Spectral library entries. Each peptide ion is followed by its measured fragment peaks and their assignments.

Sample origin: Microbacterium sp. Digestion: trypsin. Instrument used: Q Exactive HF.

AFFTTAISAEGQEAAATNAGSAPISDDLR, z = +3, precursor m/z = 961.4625
201.122 31 [int IS]
216.098 67 [int TN]
219.114 194 [b2+]
229.118 33 [int DL]
249.123 57 [int FT]
284.159 39
287.135 52 [int ATN]
288.203 656 [y2+]
300.968 33
302.523 55
314.151 39
315.130 32 [int EGQ]
321.161 39
366.180 90 [b3+]
373.187 34
378.181 44
403.226 161 [y3+]
417.198 47
437.216 36
444.174 37 [int EGQE]
449.214 44 [b4-H2O+]
456.225 36
467.226 40 [b4+]
474.231 43
492.245 34
518.252 41 [y4+]
532.258 37
550.265 137 [b5-H2O+]
603.290 164
605.291 194 [y5+]
621.305 173 [b6-H2O+]
639.310 211 [b6+]
672.315 40
718.370 40 [y6+]
726.316 35
734.391 65 [b7-H2O+]
752.395 122 [b7+]
815.428 999 [y7+]
821.439 38
886.461 311 [y8+]
973.494 128 [y9+]
1021.478 44
1030.515 766 [y10+]
1101.546 305 [y11+]
1198.573 44 [y12-NH3+]
1215.591 329 [y12+]
1299.611 61 [y13-NH3+]
1316.637 169 [y13+]
1369.670 46 [y14-H2O+]
1387.677 179 [y14+]
1424.665 38 [b14+]
1458.713 111 [y15+]
1459.719 129 [y15+ M+1]
1529.742 55 [y16+]
Chance of being right: 0.99

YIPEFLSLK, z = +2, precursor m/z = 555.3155
84.081 63 [imm(K-NH3)]
86.097 999 [imm(L/I)]
104.053 137
120.081 143 [imm(F)]
129.103 164 [y1-H2O+]
130.087 53 [y1-NH3+]
136.076 781 [imm(Y)]
147.113 79 [y1+]
169.097 48
175.119 163
199.108 74 [int PE-CO]
227.103 202 [int PE]
249.160 741 [a2+]
347.228 49 [y3+]
374.174 90
520.525 52
607.377 156 [y5+]
736.424 76 [y6+]
833.475 397 [y7+]
867.811 61
Chance of being right: 0.99